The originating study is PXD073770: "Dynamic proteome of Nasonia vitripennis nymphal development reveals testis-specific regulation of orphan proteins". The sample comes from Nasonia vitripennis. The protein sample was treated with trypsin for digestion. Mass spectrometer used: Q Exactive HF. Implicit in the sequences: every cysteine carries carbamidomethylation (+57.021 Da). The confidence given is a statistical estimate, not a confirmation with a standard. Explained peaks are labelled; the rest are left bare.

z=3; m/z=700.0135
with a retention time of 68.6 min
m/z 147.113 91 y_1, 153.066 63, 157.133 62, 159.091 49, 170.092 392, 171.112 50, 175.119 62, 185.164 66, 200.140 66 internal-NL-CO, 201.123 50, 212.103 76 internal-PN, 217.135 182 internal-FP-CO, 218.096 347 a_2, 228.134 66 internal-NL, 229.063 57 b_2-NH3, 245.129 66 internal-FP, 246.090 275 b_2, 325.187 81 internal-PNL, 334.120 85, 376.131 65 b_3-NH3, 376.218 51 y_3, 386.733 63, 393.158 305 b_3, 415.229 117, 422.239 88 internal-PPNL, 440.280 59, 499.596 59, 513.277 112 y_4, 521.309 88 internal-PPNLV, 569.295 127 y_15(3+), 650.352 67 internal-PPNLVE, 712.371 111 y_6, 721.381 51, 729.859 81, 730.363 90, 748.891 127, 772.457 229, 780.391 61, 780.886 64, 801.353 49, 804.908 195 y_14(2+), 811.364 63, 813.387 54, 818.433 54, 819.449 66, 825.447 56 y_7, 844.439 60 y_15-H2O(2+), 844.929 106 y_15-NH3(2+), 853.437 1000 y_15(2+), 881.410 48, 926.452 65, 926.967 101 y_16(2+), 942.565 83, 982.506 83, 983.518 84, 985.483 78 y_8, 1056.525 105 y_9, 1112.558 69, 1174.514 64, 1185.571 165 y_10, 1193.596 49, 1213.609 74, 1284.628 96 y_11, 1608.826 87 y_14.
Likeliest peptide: NMFPPNLVEACIAQHQTK, probability 99%
Molecular formula: C91H144N26O27S2
Calculated mass: 2097.0136 Da
Precursor mass error: +2.4 ppm
Residues the ladder does not order: N1-M2, P5-L7, A13-Q14, Q16-T17